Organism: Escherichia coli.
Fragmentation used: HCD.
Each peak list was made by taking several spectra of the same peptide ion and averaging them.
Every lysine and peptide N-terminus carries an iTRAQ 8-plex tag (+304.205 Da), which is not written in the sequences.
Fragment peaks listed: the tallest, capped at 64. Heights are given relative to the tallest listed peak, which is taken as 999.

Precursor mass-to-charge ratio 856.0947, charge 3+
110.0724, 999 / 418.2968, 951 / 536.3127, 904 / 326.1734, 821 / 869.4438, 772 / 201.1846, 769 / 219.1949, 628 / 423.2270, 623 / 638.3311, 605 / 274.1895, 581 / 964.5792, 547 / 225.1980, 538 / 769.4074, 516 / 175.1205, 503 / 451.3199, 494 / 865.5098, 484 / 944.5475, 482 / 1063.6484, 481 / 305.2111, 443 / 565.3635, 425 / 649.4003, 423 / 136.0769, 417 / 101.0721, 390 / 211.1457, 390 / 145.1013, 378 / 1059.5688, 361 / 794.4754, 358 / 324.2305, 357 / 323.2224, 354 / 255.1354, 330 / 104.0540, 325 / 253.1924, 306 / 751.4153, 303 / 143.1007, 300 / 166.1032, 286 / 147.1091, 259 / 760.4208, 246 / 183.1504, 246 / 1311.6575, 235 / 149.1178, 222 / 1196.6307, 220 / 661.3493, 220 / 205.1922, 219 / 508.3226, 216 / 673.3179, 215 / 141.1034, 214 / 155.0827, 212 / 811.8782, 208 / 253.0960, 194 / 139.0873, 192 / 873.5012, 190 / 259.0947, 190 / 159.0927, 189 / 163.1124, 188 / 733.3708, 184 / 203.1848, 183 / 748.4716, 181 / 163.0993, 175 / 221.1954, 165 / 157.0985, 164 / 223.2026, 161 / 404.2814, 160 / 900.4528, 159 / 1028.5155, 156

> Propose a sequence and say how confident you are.
TFTDMQQVDHDALVQAMVGR - 99%

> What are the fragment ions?
101.0721 = Imm-Q, 104.0540 = Imm-M, 110.0724 = Imm-H, 175.1205 = y1, 305.2111 = intact tag, 661.3493 = y6, 760.4208 = y7, 769.4074 = b4, 811.8782 = b11^2, 873.5012 = y8, 900.4528 = b5, 944.5475 = y9, 1028.5155 = b6, 1059.5688 = y10, 1196.6307 = y11, 1311.6575 = y12

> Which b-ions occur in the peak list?
b4, b5, b6 and b11.